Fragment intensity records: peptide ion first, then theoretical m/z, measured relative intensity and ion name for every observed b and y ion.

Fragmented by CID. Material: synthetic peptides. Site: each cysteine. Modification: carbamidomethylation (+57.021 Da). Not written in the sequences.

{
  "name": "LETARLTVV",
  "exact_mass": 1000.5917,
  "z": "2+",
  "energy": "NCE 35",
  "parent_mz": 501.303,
  "mass_to_charge": [217.155,243.134,318.202,342.706,344.182,380.240,393.229,415.219,431.286,442.764,444.761,571.320,587.388,658.425,684.404,759.472,785.452,884.520,888.515],
  "height": [15,26,3,2,4,2,8,2,4,100,2,8,6,7,9,72,39,31,2],
  "label": ["y(2)","b(2)","y(3)","b(6)^2","b(3)","y(7)^2","b(7)^2","b(4)","y(4)","b(8)^2","y(8)^2","b(5)","y(5)","y(6)","b(6)","y(7)","b(7)","b(8)","y(8)"]
}

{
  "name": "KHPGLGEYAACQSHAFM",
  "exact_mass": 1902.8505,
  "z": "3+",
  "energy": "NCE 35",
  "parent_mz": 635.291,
  "mass_to_charge": [266.161,297.127,360.660,440.676,441.727,476.194,477.246,505.223,511.713,512.764,533.319,590.341,592.255,593.244,656.809,657.766,686.276,700.325,719.383,720.313,742.818,768.854,804.373,819.856,877.907,880.344,882.447,888.385,951.381,953.484,1022.418,1024.521],
  "height": [3,4,2,3,10,7,15,5,2,28,3,3,16,12,5,6,1,8,4,7,2,6,49,24,100,16,5,11,9,6,3,3],
  "label": ["b(2)","y(2)","y(6)^2","y(7)^2","b(8)^2","y(8)^2","b(9)^2","y(4)","y(9)^2","b(10)^2","b(5)","b(6)","y(5)","y(10)^2","b(12)^2","y(11)^2","y(12)^2","b(13)^2","b(7)","y(6)","y(13)^2","b(14)^2","b(15)^2","y(15)^2","b(16)^2","y(7)","b(8)","y(16)^2","y(8)","b(9)","y(9)","b(10)"]
}

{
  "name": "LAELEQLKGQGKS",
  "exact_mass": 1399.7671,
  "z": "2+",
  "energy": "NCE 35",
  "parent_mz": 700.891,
  "mass_to_charge": [234.145,291.166,302.674,314.171,359.216,419.225,423.246,427.255,476.246,487.767,491.782,544.309,555.811,556.298,584.322,604.341,608.830,644.349,648.370,684.356,717.425,797.440,845.484,925.535,974.527,982.557,1087.611,1110.615,1167.637,1216.653,1287.690],
  "height": [4,21,1,48,2,6,6,25,81,11,5,79,17,31,12,80,100,42,65,63,42,78,57,22,76,40,33,84,35,13,1],
  "label": ["y(2)","y(3)","y(6)^2","b(3)","y(7)^2","y(4)","y(8)^2","b(4)","y(5)","y(9)^2","b(9)^2","y(10)^2","b(10)^2","b(5)","b(11)^2","y(6)","y(11)^2","y(12)^2","b(12)^2","b(6)","y(7)","b(7)","y(8)","b(8)","y(9)","b(9)","y(10)","b(10)","b(11)","y(11)","y(12)"]
}

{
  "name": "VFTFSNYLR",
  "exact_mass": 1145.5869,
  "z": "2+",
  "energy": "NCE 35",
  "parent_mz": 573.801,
  "mass_to_charge": [175.119,247.144,288.203,348.192,450.732,451.266,495.260,524.267,565.309,652.341,799.410,900.457,972.483],
  "height": [1,10,2,5,4,3,1,3,100,12,12,38,2],
  "label": ["y(1)","b(2)","y(2)","b(3)","y(7)^2","y(3)","b(4)","y(8)^2","y(4)","y(5)","y(6)","y(7)","b(8)"]
}

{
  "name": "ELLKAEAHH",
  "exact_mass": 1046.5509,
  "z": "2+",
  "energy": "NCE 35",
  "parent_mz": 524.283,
  "mass_to_charge": [156.077,243.134,278.179,293.136,346.677,356.218,364.173,403.219,446.748,459.761,484.313,493.215,555.350,564.253,684.393,692.347,755.430,805.432,892.489,918.516],
  "height": [20,15,1,7,13,5,18,31,44,16,9,24,3,50,14,26,8,12,100,1],
  "label": ["y(1)","b(2)","b(5)^2","y(2)","y(6)^2","b(3)","y(3)","y(7)^2","b(8)^2","y(8)^2","b(4)","y(4)","b(5)","y(5)","b(6)","y(6)","b(7)","y(7)","b(8)","y(8)"]
}

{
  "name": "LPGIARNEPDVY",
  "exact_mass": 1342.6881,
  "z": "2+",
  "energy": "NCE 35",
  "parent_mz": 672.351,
  "mass_to_charge": [211.144,268.166,281.150,361.719,381.250,396.177,426.240,446.712,452.287,474.767,482.230,493.229,532.280,538.772,567.283,581.814,608.388,615.809,622.272,722.431,736.315,851.473,892.416,948.526,963.453,1063.553,1076.537,1133.559,1162.621,1230.611],
  "height": [2,7,6,2,7,2,8,1,6,5,3,24,100,3,2,64,12,66,4,4,1,44,8,1,21,11,2,12,5,2],
  "label": ["b(2)","b(3)","y(2)","b(7)^2","b(4)","y(3)","b(8)^2","y(7)^2","b(5)","b(9)^2","y(8)^2","y(4)","b(10)^2","y(9)^2","y(10)^2","b(11)^2","b(6)","y(11)^2","y(5)","b(7)","y(6)","b(8)","y(7)","b(9)","y(8)","b(10)","y(9)","y(10)","b(11)","y(11)"]
}

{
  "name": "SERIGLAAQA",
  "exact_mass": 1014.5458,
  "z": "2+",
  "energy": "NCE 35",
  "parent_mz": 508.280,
  "mass_to_charge": [217.082,218.114,272.148,289.151,360.188,364.208,373.183,399.727,400.243,463.756,464.764,473.272,486.267,530.293,543.289,643.377,656.373,727.410,798.447,799.478],
  "height": [3,9,3,9,7,2,7,16,4,100,38,21,11,4,4,7,23,28,32,16],
  "label": ["b(2)","y(2)","b(5)^2","y(3)","y(4)","b(7)^2","b(3)","b(8)^2","y(8)^2","b(9)^2","y(9)^2","y(5)","b(4)","y(6)","b(5)","y(7)","b(6)","b(7)","b(8)","y(8)"]
}

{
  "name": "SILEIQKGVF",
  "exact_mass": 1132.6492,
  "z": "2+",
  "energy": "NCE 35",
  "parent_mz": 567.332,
  "mass_to_charge": [166.086,201.123,265.155,314.207,322.176,435.258,443.250,450.271,467.274,484.792,523.816,556.334,578.330,684.393,691.414,812.488,820.456,869.509,933.540,968.578],
  "height": [15,7,3,5,2,13,11,10,31,60,1,10,12,5,17,6,15,24,19,100],
  "label": ["y(1)","b(2)","y(2)","b(3)","y(3)","b(8)^2","b(4)","y(4)","y(8)^2","b(9)^2","y(9)^2","b(5)","y(5)","b(6)","y(6)","b(7)","y(7)","b(8)","y(8)","b(9)"]
}

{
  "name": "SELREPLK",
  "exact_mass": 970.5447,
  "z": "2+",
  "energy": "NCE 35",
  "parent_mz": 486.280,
  "mass_to_charge": [147.113,217.082,260.197,330.166,357.250,378.242,413.227,442.764,486.292,615.310,642.393,712.362,755.477,825.446],
  "height": [10,10,3,2,52,100,3,5,1,51,7,6,15,79],
  "label": ["y(1)","b(2)","y(2)","b(3)","y(3)","y(6)^2","b(7)^2","y(7)^2","y(4)","b(5)","y(5)","b(6)","y(6)","b(7)"]
}

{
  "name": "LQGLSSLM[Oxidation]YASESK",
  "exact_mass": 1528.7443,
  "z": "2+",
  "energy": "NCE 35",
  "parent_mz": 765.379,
  "mass_to_charge": [234.145,242.150,299.171,363.187,412.255,450.219,499.287,521.257,559.755,586.320,616.297,644.808,684.320,699.404,708.837,831.355,846.439,944.439,1009.502,1031.471,1080.539,1118.503,1167.571,1231.588,1288.609,1296.614,1383.646],
  "height": [4,12,18,6,12,27,4,12,3,2,2,9,21,9,19,30,5,18,4,44,13,100,5,10,96,7,6],
  "label": ["y(2)","b(2)","b(3)","y(3)","b(4)","y(4)","b(5)","y(5)","y(10)^2","b(6)","y(11)^2","y(12)^2","y(6)","b(7)","y(13)^2","y(7)","b(8)","y(8)","b(9)","y(9)","b(10)","y(10)","b(11)","y(11)","y(12)","b(12)","b(13)"]
}